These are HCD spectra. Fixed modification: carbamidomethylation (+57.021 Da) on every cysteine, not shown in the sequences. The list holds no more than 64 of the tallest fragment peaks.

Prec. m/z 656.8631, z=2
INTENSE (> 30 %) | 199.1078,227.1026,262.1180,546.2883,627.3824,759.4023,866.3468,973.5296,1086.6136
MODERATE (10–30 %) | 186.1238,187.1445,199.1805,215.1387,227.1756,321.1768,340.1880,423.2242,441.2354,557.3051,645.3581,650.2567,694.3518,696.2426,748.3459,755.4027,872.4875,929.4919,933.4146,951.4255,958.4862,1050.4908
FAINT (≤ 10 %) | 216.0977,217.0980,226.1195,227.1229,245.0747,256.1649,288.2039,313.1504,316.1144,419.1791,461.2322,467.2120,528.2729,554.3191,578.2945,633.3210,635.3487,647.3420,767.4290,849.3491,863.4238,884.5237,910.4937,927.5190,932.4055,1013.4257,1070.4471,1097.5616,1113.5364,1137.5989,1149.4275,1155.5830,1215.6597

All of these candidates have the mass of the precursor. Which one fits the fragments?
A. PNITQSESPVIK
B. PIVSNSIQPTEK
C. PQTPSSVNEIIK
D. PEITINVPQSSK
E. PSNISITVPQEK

Choice D (PEITINVPQSSK). Matched b and y ions per candidate: 1 for A, 1 for B, 2 for C, 13 for D and 1 for E.

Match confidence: 0.99
Peak annotations: 321.1768: y3; 546.2883: y5; 645.3581: y6; 759.4023: y7; 872.4875: y8; 973.5296: y9; 1086.6136: y10; 1215.6597: y11; 227.1026: b2; 340.1880: b3; 441.2354: b4; 554.3191: b5; 767.4290: b7; 528.2729: y5-H2O; 423.2242: b4-H2O; 199.1078: a2; 187.1445: int IT-CO; 215.1387: int IT; 216.0977: int QS; 226.1195: int PQ; 313.1504: int PQS